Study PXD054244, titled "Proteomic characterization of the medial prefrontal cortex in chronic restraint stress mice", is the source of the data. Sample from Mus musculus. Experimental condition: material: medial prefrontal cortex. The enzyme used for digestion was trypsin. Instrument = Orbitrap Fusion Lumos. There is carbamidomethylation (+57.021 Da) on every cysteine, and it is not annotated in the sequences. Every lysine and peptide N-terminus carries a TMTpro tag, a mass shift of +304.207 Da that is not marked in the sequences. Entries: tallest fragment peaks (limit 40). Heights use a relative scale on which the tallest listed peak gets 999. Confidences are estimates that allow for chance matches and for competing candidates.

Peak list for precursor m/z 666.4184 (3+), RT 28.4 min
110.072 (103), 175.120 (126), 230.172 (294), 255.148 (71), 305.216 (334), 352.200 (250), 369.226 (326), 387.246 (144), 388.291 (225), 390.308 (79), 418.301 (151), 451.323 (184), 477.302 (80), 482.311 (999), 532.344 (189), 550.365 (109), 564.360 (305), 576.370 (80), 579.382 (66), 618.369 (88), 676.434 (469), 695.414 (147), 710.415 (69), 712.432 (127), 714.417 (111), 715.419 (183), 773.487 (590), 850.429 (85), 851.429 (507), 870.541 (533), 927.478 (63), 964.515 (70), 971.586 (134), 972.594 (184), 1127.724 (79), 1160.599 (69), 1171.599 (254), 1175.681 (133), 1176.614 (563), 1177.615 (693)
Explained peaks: 451.323 [y1]; 579.382 [y2]; 676.434 [y3]; 773.487 [y4]; 387.246 [y4++]; 870.541 [y5]; 418.301 [b1]; 532.344 [b2]; 695.414 [b3]; 564.360 [b4++]; 390.308 [a1]; 710.415 [int NYK]; 305.216 [whole tag]
Putative peptide: LNYKPPPQK
Chance of being right: 99%
PTMs: only the fixed ones | Mass error: +2.1 ppm | Explained intensity: 35% | Bond coverage: 8 of 8 | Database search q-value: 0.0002 | Protein: Rho GDP-dissociation inhibitor 2 (Arhgdib, Q61599) | Residues: 21-29 | Taxon: Mus musculus
Likely co-fragmented peptide: TAVCDIPPR (2+), giving 175.120 [y1]; 369.226 [y3]; 477.302 [b2]; 482.311 [y4]; 576.370 [b3]; 851.429 [b5]; 927.478 [y8]; 964.515 [b6]